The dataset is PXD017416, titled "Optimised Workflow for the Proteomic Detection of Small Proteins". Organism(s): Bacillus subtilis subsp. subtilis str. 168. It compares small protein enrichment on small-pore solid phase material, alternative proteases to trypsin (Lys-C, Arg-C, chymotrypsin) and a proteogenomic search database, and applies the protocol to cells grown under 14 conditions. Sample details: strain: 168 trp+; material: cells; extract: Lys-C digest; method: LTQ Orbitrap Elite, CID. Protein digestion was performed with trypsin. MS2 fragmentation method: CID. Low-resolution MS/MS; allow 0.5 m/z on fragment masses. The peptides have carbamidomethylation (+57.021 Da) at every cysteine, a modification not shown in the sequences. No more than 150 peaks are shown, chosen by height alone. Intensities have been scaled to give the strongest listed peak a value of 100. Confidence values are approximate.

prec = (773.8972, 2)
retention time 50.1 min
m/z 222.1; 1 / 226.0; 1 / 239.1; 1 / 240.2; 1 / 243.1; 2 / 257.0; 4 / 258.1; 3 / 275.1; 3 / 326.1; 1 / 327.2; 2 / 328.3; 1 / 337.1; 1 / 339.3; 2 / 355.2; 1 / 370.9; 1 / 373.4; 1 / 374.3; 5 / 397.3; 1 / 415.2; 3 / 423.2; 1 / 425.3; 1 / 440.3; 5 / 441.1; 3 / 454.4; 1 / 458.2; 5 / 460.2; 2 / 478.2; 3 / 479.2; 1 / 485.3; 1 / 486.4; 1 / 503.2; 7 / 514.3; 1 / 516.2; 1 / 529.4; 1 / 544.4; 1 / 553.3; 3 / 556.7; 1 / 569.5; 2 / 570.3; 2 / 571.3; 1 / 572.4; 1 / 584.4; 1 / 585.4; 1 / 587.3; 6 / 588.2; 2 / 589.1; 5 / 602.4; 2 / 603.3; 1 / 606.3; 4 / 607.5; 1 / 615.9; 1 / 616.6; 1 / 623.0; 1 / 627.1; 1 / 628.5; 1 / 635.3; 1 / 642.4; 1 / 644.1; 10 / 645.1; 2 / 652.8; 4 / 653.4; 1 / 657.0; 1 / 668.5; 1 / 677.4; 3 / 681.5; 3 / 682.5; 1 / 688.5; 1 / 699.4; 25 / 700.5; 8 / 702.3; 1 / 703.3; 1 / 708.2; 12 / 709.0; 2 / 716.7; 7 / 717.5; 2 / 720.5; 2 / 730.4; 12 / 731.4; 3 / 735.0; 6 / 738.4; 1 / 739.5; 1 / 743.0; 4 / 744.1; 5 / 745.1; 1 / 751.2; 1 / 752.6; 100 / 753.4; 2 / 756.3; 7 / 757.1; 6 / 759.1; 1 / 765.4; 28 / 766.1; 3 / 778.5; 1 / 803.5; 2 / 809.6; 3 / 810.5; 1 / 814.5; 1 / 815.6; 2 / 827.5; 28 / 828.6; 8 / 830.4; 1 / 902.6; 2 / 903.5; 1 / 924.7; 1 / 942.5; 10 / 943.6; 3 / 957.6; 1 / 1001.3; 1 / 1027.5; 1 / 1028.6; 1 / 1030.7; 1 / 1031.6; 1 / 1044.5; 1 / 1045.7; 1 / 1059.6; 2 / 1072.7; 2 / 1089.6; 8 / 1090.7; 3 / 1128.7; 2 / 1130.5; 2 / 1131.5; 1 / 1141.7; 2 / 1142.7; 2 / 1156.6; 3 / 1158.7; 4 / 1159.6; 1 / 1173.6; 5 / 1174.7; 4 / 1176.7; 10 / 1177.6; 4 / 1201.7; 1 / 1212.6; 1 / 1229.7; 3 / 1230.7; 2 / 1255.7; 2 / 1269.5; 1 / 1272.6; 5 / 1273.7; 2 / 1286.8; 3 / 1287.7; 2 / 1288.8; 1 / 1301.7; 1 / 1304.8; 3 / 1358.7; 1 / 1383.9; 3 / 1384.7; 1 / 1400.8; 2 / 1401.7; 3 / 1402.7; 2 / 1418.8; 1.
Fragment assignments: 275.1 (y2 +QK), 374.3 (y3 +V), 503.2 (y4 +E), 699.4 (y6 +PV), 827.5 (y7 +K), 942.5 (y8 +D), 1089.6 (y9 +F), 1176.7 (y10 +S), 1304.8 (y11 +Q), 243.1 (b2 +(carb)-AQ), 458.2 (b4 +QS), 1173.6 (b10), 1272.6 (b11 +V), 1400.8 (b12 +Q), 681.5 (y6-H2O), 809.6 (y7-H2O), 1158.7 (y10-H2O), 644.1 (y11-H2O++), 440.3 (b4-H2O), 587.3 (b5-H2O), 1156.6 (b10-NH3), 708.2 (y12-H2O++ or y12-NH3++), 682.5 (y6-H2O isotope), 700.5 (y6 isotope), 828.6 (y7 isotope), 943.6 (y8 isotope), 1090.7 (y9 isotope), 1174.7 (b10 isotope), 1177.6 (y10 isotope), 1273.7 (b11 isotope)
Interpretation: (carb)-AQQSFDKPVEVQK
Reliability: 85%
Other possibilities: none of these (15%)
Mods: carbamylation on the N-terminus
Chemical formula: C67H107N19O23
Explained intensity: 36%
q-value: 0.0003
Source protein: Dihydrolipoyllysine-residue succinyltransferase component of 2-oxoglutarate dehydrogenase complex (odhB, P16263)
Protein positions: 179-191